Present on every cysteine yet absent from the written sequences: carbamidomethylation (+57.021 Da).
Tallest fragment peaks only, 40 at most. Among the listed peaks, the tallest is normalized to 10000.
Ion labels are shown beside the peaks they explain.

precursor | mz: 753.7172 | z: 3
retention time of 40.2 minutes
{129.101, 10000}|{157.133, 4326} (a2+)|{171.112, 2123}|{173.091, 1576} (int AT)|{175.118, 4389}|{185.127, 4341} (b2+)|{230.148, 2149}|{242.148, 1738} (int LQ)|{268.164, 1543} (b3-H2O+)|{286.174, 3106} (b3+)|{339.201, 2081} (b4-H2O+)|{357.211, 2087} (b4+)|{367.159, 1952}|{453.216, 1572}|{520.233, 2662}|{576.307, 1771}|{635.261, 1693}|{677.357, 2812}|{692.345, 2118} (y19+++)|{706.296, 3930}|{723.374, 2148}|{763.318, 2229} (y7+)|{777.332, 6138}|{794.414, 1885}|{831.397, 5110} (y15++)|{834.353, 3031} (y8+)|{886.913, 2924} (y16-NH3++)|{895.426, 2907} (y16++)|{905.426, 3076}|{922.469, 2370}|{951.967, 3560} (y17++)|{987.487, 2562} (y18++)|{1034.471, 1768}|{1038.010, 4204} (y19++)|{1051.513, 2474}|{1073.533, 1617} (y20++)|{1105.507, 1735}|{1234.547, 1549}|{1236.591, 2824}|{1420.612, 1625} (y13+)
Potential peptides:
#1 LATALQKLEEAEKAADESERG [fairly confident]
Formula: C94H159N27O37
Calculated mass: 2258.1390 Da
Matched intensity: 46%
Measured neutral mass: 2258.130 Da

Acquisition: The sample comes from Homo sapiens. Recorded for this sample: clinical group: histologically normal; time: fetal; material: heart; extract: basic reversed-phase peptide fractionation; method: basic reversed-phase fractionation, LTQ Orbitrap Elite; fraction: 19. Fragmentation mode: HCD.